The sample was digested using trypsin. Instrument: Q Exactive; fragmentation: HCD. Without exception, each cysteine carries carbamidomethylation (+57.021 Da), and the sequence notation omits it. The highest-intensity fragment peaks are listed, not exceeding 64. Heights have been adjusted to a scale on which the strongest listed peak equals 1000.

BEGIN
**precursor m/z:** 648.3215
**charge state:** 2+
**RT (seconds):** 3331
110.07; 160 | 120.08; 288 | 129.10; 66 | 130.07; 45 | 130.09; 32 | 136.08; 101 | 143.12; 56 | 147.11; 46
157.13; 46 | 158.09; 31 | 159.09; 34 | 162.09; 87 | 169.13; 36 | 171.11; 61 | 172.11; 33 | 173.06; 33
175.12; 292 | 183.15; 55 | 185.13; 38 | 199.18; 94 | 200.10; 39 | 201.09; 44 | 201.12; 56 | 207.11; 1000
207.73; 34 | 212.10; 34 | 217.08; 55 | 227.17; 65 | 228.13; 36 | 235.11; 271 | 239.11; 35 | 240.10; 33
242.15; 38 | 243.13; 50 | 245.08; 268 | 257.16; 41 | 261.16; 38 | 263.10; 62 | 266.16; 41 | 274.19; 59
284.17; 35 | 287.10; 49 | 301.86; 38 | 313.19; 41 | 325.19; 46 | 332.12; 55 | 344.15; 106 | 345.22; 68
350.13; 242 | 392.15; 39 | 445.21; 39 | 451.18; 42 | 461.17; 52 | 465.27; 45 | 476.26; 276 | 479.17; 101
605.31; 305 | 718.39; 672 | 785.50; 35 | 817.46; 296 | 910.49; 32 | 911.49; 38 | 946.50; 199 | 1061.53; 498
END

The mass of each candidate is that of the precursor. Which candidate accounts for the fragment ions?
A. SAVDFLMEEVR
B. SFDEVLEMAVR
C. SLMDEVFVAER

Choice B (SFDEVLEMAVR).

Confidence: high, 99%
Assigned peaks:
| m/z | ion |
|---|---|
| 120.08 | imm(F) |
| 143.12 | internal AV-CO |
| 158.09 | y1-NH3 |
| 171.11 | internal AV |
| 175.12 | y1 |
| 207.11 | a2 |
| 217.08 | internal DE-CO |
| 235.11 | b2 |
| 243.13 | internal LE |
| 245.08 | internal DE |
| 257.16 | y2-NH3 |
| 263.10 | internal FD |
| 274.19 | y2 |
| 332.12 | b3-H2O |
| 344.15 | internal DEV |
| 345.22 | y3 |
| 350.13 | b3 |
| 392.15 | internal FDE |
| 445.21 | internal LEMA |
| 451.18 | a4 |
| 461.17 | b4-H2O |
| 476.26 | y4 |
| 479.17 | b4 |
| 605.31 | y5 |
| 718.39 | y6 |
| 817.46 | y7 |
| 946.50 | y8 |
| 1061.53 | y9 |